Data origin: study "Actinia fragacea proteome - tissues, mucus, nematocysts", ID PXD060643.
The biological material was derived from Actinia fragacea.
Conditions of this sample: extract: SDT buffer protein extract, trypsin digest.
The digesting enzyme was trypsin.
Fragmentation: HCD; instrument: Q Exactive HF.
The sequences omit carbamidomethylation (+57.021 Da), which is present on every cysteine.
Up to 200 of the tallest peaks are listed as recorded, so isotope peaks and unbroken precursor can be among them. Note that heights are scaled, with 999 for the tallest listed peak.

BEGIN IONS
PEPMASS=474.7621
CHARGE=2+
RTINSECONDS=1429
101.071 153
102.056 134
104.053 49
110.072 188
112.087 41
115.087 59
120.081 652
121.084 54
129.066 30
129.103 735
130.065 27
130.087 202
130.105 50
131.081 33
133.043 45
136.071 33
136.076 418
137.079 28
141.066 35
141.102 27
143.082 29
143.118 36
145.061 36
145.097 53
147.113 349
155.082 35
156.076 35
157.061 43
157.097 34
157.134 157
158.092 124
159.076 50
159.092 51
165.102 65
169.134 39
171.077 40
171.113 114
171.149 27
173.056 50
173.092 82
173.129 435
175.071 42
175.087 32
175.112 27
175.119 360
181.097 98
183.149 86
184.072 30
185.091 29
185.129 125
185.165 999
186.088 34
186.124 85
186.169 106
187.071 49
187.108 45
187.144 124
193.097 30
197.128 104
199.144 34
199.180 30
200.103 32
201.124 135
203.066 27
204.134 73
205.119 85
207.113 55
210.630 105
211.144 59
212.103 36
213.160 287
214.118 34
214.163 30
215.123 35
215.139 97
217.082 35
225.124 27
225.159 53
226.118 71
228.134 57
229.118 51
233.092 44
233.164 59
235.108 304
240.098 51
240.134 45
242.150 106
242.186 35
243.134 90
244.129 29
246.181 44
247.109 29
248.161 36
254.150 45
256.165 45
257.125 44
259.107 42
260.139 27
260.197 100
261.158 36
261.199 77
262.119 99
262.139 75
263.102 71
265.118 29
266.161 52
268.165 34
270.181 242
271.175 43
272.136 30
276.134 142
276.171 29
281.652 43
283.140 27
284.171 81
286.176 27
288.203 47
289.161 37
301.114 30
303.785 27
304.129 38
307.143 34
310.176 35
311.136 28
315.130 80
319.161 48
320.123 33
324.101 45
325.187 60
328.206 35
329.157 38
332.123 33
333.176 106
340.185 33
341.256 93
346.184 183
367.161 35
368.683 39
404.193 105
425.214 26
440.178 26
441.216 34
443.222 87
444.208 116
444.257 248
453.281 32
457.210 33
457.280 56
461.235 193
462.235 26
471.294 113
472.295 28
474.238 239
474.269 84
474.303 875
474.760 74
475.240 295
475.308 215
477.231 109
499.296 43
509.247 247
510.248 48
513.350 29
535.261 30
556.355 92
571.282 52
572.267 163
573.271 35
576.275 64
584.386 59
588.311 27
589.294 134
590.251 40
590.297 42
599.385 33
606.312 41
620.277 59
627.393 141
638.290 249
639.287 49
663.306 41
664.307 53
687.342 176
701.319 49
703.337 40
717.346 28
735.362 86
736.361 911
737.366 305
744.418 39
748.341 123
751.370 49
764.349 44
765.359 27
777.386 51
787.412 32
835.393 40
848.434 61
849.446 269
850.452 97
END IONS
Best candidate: VLFQQADK
Confidence in the match: very strong, 99%
Mods: none | Molecular formula: C43H69N11O13 | Calculated mass: 947.5076 Da | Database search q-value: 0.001 | Protein match: Aminopeptidase (LOC116303662, A0A6P8IQB2) | Measured neutral mass: 947.510 Da | Order not fixed by the main ion series: none
Interpreted peaks: 147.113 is y1 +K, 262.139 is y2 +D, 333.176 is y3 +A, 461.235 is y4 +Q, 589.294 is y5 +Q, 736.361 is y6 +F, 368.683 is y6^2+, 849.446 is y7 +L, 213.160 is b2 +VL, 129.103 is y1-H2O, 130.087 is y1-NH3, 244.129 is y2-H2O, 443.222 is y4-H2O, 444.208 is y4-NH3, 571.282 is y5-H2O, 572.267 is y5-NH3, 185.165 is a2, 474.760 is precursor^2+, 315.130 is internal QAD, 404.193 is internal FQQ, 101.071 is immonium Q, 120.081 is immonium F, 121.084 is immonium F iso1, 130.105 is y1-H2O iso1, 186.169 is a2 iso1, 214.163 is b2 iso1, 462.235 is y4 iso1, 573.271 is y5-NH3 iso1, 590.297 is y5 iso1, 737.366 is y6 iso1, 850.452 is y7 iso1